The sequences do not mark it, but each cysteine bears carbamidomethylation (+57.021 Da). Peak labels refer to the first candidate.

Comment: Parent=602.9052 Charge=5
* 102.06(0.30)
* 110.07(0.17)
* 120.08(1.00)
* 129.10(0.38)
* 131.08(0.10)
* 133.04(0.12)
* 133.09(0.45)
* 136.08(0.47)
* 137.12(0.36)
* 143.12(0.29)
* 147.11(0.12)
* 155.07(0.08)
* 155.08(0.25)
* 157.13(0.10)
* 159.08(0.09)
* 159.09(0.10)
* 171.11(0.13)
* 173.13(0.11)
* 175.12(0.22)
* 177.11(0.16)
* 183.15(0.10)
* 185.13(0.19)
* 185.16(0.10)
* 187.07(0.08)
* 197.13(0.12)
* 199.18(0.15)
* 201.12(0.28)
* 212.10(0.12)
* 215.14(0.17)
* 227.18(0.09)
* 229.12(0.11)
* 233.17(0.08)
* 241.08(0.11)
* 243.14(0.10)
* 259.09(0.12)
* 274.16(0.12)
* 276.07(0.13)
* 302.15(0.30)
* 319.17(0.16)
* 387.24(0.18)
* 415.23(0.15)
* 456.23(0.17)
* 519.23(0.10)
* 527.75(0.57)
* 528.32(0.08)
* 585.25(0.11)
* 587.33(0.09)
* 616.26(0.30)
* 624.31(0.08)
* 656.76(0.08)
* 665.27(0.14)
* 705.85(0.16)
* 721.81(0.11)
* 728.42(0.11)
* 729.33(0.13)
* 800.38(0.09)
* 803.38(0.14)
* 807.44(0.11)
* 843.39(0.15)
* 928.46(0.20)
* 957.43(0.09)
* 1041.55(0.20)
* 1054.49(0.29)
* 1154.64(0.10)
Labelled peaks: 175.12 y1+, 319.17 y3+, 456.23 y4+, 616.26 y5+, 729.33 y6+, 843.39 y7+, 957.43 y8+, 1054.49 y9+, 527.75 y9++, 585.25 y10++, 665.27 y11++, 721.81 y12++, 519.23 y13+++, 928.46 b8+, 1041.55 b9+, 1154.64 b10+, 302.15 y3-NH3+, 656.76 y11-NH3++, 415.23 int(LPGF), 528.32 int(PGFIL), 102.06 immonium E, 110.07 immonium H, 120.08 immonium F, 133.04 immonium C(cam)
Candidates:
1. LKGIEEEEILPGFILCDPNNLCHSGR - almost certain, 99%
PTMs: only the fixed ones
Monoisotopic mass: 3009.4688 Da
Intensity explained: 45%
Cleavages seen: 15 of 25
Protein match: Eukaryotic peptide chain release factor GTP-binding subunit ERF3A (GSPT1, P15170)
Residues: 366-391
Taxon: Homo sapiens
Precursor neutral mass: 3009.490 Da

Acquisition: Organism(s): Homo sapiens. Sample conditions: material: breast tumour tissue (FFPE) spiked with super-SILAC mix. Protease used: trypsin. Fragmentation: HCD.